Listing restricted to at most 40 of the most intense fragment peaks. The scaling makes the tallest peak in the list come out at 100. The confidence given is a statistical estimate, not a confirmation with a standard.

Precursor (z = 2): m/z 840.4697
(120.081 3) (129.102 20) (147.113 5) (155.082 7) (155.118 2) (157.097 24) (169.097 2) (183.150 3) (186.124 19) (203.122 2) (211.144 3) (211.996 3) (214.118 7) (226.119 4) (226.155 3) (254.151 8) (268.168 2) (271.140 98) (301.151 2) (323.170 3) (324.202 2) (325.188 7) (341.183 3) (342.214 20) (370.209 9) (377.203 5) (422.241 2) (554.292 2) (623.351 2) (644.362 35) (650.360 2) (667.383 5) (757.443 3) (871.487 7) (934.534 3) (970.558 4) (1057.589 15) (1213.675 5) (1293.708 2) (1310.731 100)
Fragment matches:
147.113	y1
377.203	y3
644.362	y6
757.443	y7
871.487	y8
970.558	y9
1057.589	y10
1213.675	y12
1310.731	y13
157.097	b2
271.140	b3
370.209	b4
623.351	b7
1293.708	y13-17
129.102	a2
342.214	a4
155.082	internal PG
183.150	internal LP-28
186.124	internal VN-28
211.144	internal LP
214.118	internal VN
254.151	internal VPG
268.168	internal LPG
301.151	internal SVN
325.188	internal NLP
341.183	internal PGVS
554.292	internal PGVSVN
Putative peptide: GVNVPGVSVNLPGITEK (confident, 99%)
Mods: none | Matched intensity: 92% | Backbone bonds with an ion: 11 of 16 | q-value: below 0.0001 | Source protein: Pyruvate kinase (pyk, P80885) | Location: 157-173

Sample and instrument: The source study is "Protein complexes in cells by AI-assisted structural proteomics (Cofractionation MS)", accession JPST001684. The material is from Bacillus subtilis subsp. subtilis str. 168. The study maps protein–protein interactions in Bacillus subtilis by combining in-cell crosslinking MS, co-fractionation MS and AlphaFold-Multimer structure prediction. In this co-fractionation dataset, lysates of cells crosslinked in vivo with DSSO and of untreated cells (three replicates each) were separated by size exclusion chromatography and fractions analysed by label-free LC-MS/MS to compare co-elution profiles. Proteolysis: trypsin. Measured on Q Exactive.